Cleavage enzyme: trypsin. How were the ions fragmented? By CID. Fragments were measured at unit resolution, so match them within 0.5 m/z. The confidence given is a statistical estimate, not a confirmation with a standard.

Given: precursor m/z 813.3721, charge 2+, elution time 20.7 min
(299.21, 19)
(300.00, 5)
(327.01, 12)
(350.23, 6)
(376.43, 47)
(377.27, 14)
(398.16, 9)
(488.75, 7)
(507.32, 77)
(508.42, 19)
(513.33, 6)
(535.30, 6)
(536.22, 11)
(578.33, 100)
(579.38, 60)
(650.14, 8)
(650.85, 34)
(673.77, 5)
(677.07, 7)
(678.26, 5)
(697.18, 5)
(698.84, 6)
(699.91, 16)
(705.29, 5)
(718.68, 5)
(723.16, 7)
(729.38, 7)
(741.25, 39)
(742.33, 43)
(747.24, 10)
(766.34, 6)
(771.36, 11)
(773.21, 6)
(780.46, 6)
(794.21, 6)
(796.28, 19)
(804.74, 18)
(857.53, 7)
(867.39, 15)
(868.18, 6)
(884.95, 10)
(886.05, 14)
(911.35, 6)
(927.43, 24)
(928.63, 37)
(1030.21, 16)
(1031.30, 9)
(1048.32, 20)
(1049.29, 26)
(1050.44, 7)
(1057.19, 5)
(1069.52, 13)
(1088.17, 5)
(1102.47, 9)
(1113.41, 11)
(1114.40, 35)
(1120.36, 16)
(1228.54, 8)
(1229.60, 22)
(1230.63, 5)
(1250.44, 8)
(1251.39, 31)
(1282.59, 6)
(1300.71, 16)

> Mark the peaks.
376.43: y1 +K(+229.16)
507.32: y2 +M
578.33: y3 +A
741.25: y4 +Y
927.43: y6 +DA
1113.41: y8 +GE
1228.54: y9 +D
327.01: b2 +YY
398.16: b3 +A
1048.32: b9
1250.44: b11 +AM
1282.59: y10-NH3
796.28: b7-H2O
299.21: a2
377.27: y1 isotope
508.42: y2 isotope

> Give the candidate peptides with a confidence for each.
YYADGEDAYAMK(+229.16), secure

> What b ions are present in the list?
b2, b3, b9 and b11.